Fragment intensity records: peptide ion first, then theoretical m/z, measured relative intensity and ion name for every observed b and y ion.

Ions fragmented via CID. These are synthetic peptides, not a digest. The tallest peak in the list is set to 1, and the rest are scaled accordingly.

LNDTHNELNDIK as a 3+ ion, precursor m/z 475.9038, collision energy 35
(937.437; 0.02) b8
(845.436; 0.02) y7
(824.353; 0.03) b7
(731.393; 0.01) y6
(656.810; 1.00) y11^2+
(640.299; 0.01) b11^2+
(602.351; 0.08) y5
(599.789; 0.72) y10^2+
(583.757; 0.80) b10^2+
(581.268; 0.03) b5
(542.275; 0.23) y9^2+
(526.244; 0.02) b9^2+
(491.751; 0.04) y8^2+
(489.267; 0.11) y4
(469.222; 0.02) b8^2+
(423.222; 0.04) y7^2+
(412.680; 0.05) b7^2+
(375.224; 0.01) y3
(348.159; 0.02) b6^2+
(343.161; 0.05) b3
(260.197; 0.39) y2
(228.134; 0.12) b2
(147.113; 0.02) y1

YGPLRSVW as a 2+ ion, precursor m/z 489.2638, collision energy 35
(814.457; 0.07) y7
(773.430; 0.68) b7
(757.436; 0.14) y6
(674.362; 0.02) b6
(660.383; 0.03) y5
(587.330; 0.08) b5
(547.299; 0.08) y4
(431.229; 0.02) b4
(407.732; 0.06) y7^2+
(387.219; 0.06) b7^2+
(379.221; 1.00) y6^2+
(318.145; 0.01) b3
(304.166; 0.01) y2
(221.092; 0.05) b2
(205.097; 0.28) y1

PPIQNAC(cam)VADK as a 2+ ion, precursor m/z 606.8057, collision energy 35
(1115.551; 0.16) y10
(1066.499; 0.65) b10
(1018.499; 0.15) y9
(951.472; 0.38) b9
(905.415; 0.29) y8
(880.435; 0.29) b8
(781.366; 0.20) b7
(777.356; 0.23) y7
(663.313; 0.12) y6
(621.336; 0.08) b6
(592.276; 0.24) y5
(558.279; 1.00) y10^2+
(550.298; 0.28) b5
(509.753; 0.13) y9^2+
(453.211; 0.04) y8^2+
(436.255; 0.13) b4
(432.245; 0.12) y4
(389.182; 0.02) y7^2+
(333.177; 0.22) y3
(332.160; 0.03) y6^2+
(308.197; 0.07) b3
(296.642; 0.02) y5^2+
(262.140; 0.20) y2
(195.113; 0.03) b2

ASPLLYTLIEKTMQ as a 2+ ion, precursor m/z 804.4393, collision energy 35
(1461.802; 0.26) b13
(1330.762; 0.21) b12
(1239.665; 0.02) y10
(1229.714; 0.07) b11
(1126.581; 0.13) y9
(1101.619; 0.15) b10
(972.576; 0.19) b9
(963.518; 0.15) y8
(862.470; 0.07) y7
(859.492; 0.18) b8
(768.921; 0.08) y13^2+
(749.386; 0.26) y6
(746.408; 0.11) b7
(731.405; 1.00) b13^2+
(725.405; 0.20) y12^2+
(676.878; 0.04) y11^2+
(665.884; 0.33) b12^2+
(645.361; 0.20) b6
(636.302; 0.20) y5
(620.336; 0.01) y10^2+
(615.361; 0.02) b11^2+
(563.794; 0.05) y9^2+
(507.260; 0.13) y4
(482.297; 0.08) b5
(431.739; 0.02) y7^2+
(379.165; 0.02) y3
(369.213; 0.03) b4
(278.117; 0.05) y2

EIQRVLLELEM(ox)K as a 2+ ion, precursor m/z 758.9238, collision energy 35
(1370.735; 0.18) b11
(1274.714; 0.02) y10
(1223.699; 1.00) b10
(1146.655; 0.03) y9
(1094.657; 0.51) b9
(990.554; 0.05) y8
(981.573; 1.00) b8
(891.486; 0.09) y7
(852.530; 0.58) b7
(778.401; 0.21) y6
(739.446; 0.39) b6
(694.403; 0.22) y11^2+
(685.871; 0.03) b11^2+
(665.317; 0.20) y5
(637.860; 0.06) y10^2+
(626.362; 0.12) b5
(612.353; 0.03) b10^2+
(547.832; 0.02) b9^2+
(536.275; 0.45) y4
(527.294; 0.09) b4
(491.290; 0.04) b8^2+
(423.191; 0.04) y3
(294.148; 0.25) y2
(243.134; 0.01) b2

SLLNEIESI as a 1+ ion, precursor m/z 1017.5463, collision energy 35
(886.452; 1.00) b8
(817.430; 0.16) y7
(799.420; 0.57) b7
(704.346; 0.11) y6
(670.377; 0.48) b6
(590.303; 0.10) y5
(557.293; 0.37) b5
(461.261; 0.04) y4
(428.250; 0.03) b4
(348.177; 0.02) y3
(314.207; 0.01) b3

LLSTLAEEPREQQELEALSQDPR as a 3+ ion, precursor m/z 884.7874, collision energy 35
(1737.902; 0.01) b15
(1624.818; 0.01) b14
(1495.775; 0.02) b13
(1367.717; 0.03) b12
(1285.638; 0.01) y11
(1239.658; 0.02) b11
(1213.593; 0.48) y21^2+
(1191.095; 0.63) b21^2+
(1170.077; 0.12) y20^2+
(1157.580; 0.04) y10
(1133.582; 0.29) b20^2+
(1119.553; 0.17) y19^2+
(1110.615; 0.02) b10
(1069.552; 0.30) b19^2+
(1063.011; 1.00) y18^2+
(1028.537; 0.47) y9
(1027.493; 0.51) y17^2+
(1026.036; 0.70) b18^2+
(969.494; 0.60) b17^2+
(962.972; 0.29) y16^2+
(954.514; 0.05) b9
(933.976; 0.26) b16^2+
(915.453; 0.22) y8
(898.450; 0.40) y15^2+
(869.455; 0.18) b15^2+
(857.461; 0.10) b8
(849.924; 0.01) y14^2+
(812.912; 0.19) b14^2+
(786.410; 0.29) y7
(748.391; 0.06) b13^2+
(728.419; 0.05) b7
(715.373; 0.27) y6
(684.362; 0.02) b12^2+
(643.323; 0.02) y11^2+
(602.289; 0.56) y5
(599.376; 0.04) b6
(579.293; 0.01) y10^2+
(528.339; 0.07) b5
(515.257; 0.16) y4
(415.255; 0.03) b4
(387.199; 0.09) y3
(314.207; 0.01) b3
(272.172; 0.39) y2

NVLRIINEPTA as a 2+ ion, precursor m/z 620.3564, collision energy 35
(952.557; 1.00) b8
(913.510; 0.05) y8
(823.515; 0.29) b7
(757.409; 0.07) y7
(709.472; 0.41) b6
(644.325; 0.04) y6
(596.388; 0.13) b5
(575.833; 0.70) b10^2+
(563.335; 0.05) y10^2+
(531.241; 0.28) y5
(525.309; 0.18) b9^2+
(513.801; 0.04) y9^2+
(483.304; 0.10) b4
(476.782; 0.04) b8^2+
(457.259; 0.01) y8^2+
(417.198; 0.09) y4
(412.261; 0.01) b7^2+
(327.203; 0.02) b3
(288.155; 0.44) y3
(191.103; 0.03) y2

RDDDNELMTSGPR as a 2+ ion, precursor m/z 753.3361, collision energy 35
(1349.564; 0.08) y12
(1331.553; 0.04) b12
(1234.500; 0.19) b11
(1177.479; 0.05) b10
(1119.510; 0.35) y10
(1090.447; 0.05) b9
(1004.483; 0.97) y9
(989.399; 0.12) b8
(890.440; 0.05) y8
(858.359; 0.08) b7
(761.397; 0.18) y7
(745.275; 1.00) b6
(675.286; 0.02) y12^2+
(666.280; 0.02) b12^2+
(648.313; 0.07) y6
(617.754; 0.02) b11^2+
(616.232; 0.04) b5
(589.243; 0.01) b10^2+
(517.273; 0.04) y5
(502.745; 0.11) y9^2+
(502.189; 0.66) b4
(416.225; 0.03) y4
(387.162; 0.25) b3
(381.202; 0.02) y7^2+
(329.193; 0.02) y3
(272.172; 0.08) y2

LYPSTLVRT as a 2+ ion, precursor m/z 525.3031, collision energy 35
(774.440; 0.18) b7
(773.452; 0.49) y7
(676.399; 0.02) y6
(675.371; 0.01) b6
(589.367; 0.02) y5
(488.319; 0.02) y4
(468.761; 0.02) y8^2+
(465.774; 0.11) b8^2+
(387.229; 1.00) y7^2+
(375.235; 0.03) y3
(277.155; 0.17) b2
(276.167; 0.02) y2

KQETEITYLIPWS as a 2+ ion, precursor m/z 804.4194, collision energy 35
(1219.657; 1.00) b10
(1106.573; 0.10) b9
(993.489; 0.05) b8
(879.461; 0.02) y7
(830.425; 0.03) b7
(778.413; 0.02) y6
(751.898; 0.05) b12^2+
(729.378; 0.04) b6
(658.858; 0.02) b11^2+
(616.294; 0.01) b5
(615.350; 0.01) y5
(502.266; 0.06) y4
(389.182; 0.48) y3
(292.129; 0.01) y2

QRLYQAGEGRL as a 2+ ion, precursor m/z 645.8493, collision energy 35
(1006.532; 0.12) y9
(1003.496; 0.04) b9
(946.474; 0.39) b8
(893.448; 0.10) y8
(817.432; 0.03) b7
(760.410; 0.06) b6
(730.384; 0.05) y7
(689.373; 0.07) b5
(602.326; 0.37) y6
(581.820; 0.34) y10^2+
(580.302; 1.00) b10^2+
(561.314; 0.05) b4
(531.289; 0.07) y5
(474.267; 0.02) y4
(398.251; 0.02) b3
(345.224; 0.37) y3
(288.203; 0.01) y2
(285.167; 0.04) b2

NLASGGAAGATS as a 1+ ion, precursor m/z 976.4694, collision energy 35
(871.427; 1.00) b11
(862.427; 0.02) y11
(770.379; 0.68) b10
(749.342; 0.07) y10
(699.342; 0.16) b9
(678.305; 0.16) y9
(642.321; 0.27) b8
(591.273; 0.09) y8
(571.283; 0.08) b7
(534.252; 0.03) y7
(477.230; 0.03) y6
(443.225; 0.01) b5
(406.193; 0.01) y5

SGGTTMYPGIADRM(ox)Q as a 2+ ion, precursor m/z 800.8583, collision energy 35
(1454.640; 0.03) b14
(1307.605; 0.02) b13
(1298.587; 0.03) y11
(1197.539; 0.08) y10
(1151.504; 0.02) b12
(1066.499; 0.34) y9
(1036.477; 0.04) b11
(965.440; 0.12) b10
(903.435; 1.00) y8
(852.356; 0.01) b9
(806.383; 0.02) y7
(757.342; 0.03) y14^2+
(749.361; 0.04) y6
(728.832; 0.06) y13^2+
(727.824; 0.16) b14^2+
(700.321; 0.02) y12^2+
(698.281; 0.16) b7
(654.306; 0.05) b13^2+
(649.797; 0.02) y11^2+
(636.277; 0.20) y5
(599.273; 0.02) y10^2+
(565.240; 0.06) y4
(535.218; 0.09) b6
(533.753; 0.01) y9^2+
(452.221; 0.01) y8^2+
(450.213; 0.03) y3
(294.112; 0.02) y2